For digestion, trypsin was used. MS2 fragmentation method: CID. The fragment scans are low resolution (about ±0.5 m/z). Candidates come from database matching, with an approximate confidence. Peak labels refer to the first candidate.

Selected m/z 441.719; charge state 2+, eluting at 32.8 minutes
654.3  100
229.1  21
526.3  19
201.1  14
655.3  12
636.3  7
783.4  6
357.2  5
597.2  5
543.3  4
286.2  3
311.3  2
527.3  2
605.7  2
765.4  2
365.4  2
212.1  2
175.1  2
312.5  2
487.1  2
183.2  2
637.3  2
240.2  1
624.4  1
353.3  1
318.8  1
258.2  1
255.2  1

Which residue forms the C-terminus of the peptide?
Residue: arginine (R).

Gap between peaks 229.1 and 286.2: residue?
Observed difference: 57.1. Matching residue: glycine (G). Residue mass: 57.0.

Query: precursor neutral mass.
Evaluating 2 × (m/z − 1.00728) gives 881.423 Da.

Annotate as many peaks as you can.
175.1 -> y1; 201.1 -> a2; 229.1 -> b2; 286.2 -> b3; 357.2 -> b4; 526.3 -> y4; 597.2 -> y5; 636.3 -> y6-H2O; 654.3 -> y6; 655.3 -> y6 isotope; 783.4 -> y7

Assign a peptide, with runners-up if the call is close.
1. VEGATSYR: confident

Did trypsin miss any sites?
It has none.

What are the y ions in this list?
y1, y4, y5, y6 and y7.